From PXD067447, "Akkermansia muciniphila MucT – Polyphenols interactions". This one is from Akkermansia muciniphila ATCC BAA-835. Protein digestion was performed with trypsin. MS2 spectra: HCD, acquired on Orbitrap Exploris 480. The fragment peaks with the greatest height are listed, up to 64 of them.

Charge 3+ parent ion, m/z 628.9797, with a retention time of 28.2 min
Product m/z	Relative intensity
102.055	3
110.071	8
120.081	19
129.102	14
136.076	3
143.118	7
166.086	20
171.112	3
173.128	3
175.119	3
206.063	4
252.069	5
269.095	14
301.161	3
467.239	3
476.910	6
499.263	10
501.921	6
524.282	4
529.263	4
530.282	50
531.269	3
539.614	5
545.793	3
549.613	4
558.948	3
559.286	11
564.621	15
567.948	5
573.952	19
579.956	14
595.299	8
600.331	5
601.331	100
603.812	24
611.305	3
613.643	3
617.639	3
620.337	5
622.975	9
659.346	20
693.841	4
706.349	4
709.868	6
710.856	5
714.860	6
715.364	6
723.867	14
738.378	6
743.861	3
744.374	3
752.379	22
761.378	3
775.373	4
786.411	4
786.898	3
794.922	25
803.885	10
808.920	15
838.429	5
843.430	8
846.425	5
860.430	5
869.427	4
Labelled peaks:
* 102.055 = imm(E)
* 120.081 = imm(F)
* 166.086 = y1
* 269.095 = y2
* 467.239 = b7++
* 499.263 = b4
* 595.299 = b10++
* 622.975 = precursor-H2O+++
* 659.346 = b11++
* 693.841 = y12++
* 714.860 = b12-H2O++
* 715.364 = b12-H2O++ isotope
* 723.867 = b12++
* 743.861 = b13-NH3++
* 752.379 = b13++
* 808.920 = b14++
* 860.430 = b15++
Match: LNRDFMRANAKEGLCF
Assignment confidence: 99%
Modified residues: none
Cleavages seen: 8 of 15
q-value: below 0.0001
Organism: Akkermansia muciniphila
Observed mass: 1883.917 Da
Order not fixed by the main ion series: L1-D4, F5-R7, A8-A10